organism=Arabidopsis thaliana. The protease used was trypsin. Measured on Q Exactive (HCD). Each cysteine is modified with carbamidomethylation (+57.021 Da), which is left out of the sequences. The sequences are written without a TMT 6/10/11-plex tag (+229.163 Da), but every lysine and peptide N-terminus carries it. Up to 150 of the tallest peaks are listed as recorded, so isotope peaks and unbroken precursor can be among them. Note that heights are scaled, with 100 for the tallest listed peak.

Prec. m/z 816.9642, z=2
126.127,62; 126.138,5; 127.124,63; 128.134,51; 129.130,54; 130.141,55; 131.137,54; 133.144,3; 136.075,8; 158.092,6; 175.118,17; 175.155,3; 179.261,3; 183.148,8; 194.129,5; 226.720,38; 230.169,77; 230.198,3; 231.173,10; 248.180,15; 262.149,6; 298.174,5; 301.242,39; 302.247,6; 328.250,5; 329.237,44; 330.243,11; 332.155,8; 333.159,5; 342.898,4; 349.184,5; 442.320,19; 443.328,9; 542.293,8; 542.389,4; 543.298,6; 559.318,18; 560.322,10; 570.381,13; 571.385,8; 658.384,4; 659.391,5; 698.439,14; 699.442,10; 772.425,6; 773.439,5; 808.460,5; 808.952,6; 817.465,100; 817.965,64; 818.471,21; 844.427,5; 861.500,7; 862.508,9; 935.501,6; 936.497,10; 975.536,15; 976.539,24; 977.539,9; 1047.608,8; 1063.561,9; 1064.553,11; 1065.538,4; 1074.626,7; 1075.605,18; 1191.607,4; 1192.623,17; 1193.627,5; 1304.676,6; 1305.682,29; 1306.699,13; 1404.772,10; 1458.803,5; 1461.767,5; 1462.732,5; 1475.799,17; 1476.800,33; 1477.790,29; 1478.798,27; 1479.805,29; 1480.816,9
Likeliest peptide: VLQQYNVPISSR [very strong, 99%]
Error: -3.6 ppm; Explained intensity: 57%; Bond coverage: 10 of 11; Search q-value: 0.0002; Observed mass: 1631.914 Da; Order not shown by the fragments: P8-I9
Ions assigned:
175.118,y1
262.149,y2
349.184,y3
559.318,y5
658.384,y6
772.425,y7
935.501,y8
1063.561,y9
1191.607,y10
1304.676,y11
329.237,b1
442.320,b2
570.381,b3
698.439,b4
861.500,b5
975.536,b6
1074.626,b7
1458.803,b11
158.092,y1-NH3
332.155,y3-NH3
542.293,y5-NH3
301.242,a1
542.389,a3
808.460,prec-NH3 2+
298.174,internal PIS
136.075,immonium Y
230.169,whole tag
126.127,tag reporter
127.124,tag reporter
128.134,tag reporter
129.130,tag reporter
130.141,tag reporter
131.137,tag reporter
231.173,whole tag M+1
302.247,a1 M+1
330.243,b1 M+1
443.328,b2 M+1
560.322,y5 M+1
571.385,b3 M+1
699.442,b4 M+1
773.439,y7 M+1
808.952,prec-NH3 2+ M+1
1064.553,y9 M+1